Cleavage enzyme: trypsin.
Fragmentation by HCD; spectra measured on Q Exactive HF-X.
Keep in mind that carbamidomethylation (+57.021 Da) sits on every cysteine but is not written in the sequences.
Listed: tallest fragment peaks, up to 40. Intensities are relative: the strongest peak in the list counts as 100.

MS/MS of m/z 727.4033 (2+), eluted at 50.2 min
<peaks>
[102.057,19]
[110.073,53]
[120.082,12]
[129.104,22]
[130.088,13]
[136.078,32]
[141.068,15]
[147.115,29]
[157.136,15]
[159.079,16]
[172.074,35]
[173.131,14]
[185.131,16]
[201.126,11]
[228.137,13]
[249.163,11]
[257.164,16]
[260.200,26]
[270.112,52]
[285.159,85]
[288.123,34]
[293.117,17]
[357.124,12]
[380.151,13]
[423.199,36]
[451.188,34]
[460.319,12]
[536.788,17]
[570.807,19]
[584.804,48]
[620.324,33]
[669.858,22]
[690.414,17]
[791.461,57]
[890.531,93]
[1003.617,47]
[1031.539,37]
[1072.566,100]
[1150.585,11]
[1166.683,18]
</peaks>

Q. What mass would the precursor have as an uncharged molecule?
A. The value is 1452.792 Da, the product of (m/z − 1.00728) and 2.

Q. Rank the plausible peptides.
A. ASEYIVTTESIIK 99%

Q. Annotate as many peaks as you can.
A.
* 102.057 = immonium E
* 129.104 = y1-H2O
* 130.088 = y1-NH3
* 136.078 = immonium Y
* 141.068 = b2-H2O
* 147.115 = y1
* 159.079 = b2
* 173.131 = int VT-CO
* 201.126 = int VT
* 260.200 = y2
* 270.112 = b3-H2O
* 288.123 = b3
* 293.117 = int EY
* 380.151 = int SEY
* 451.188 = b4
* 460.319 = y4
* 690.414 = y6
* 791.461 = y7
* 890.531 = y8
* 1003.617 = y9
* 1166.683 = y10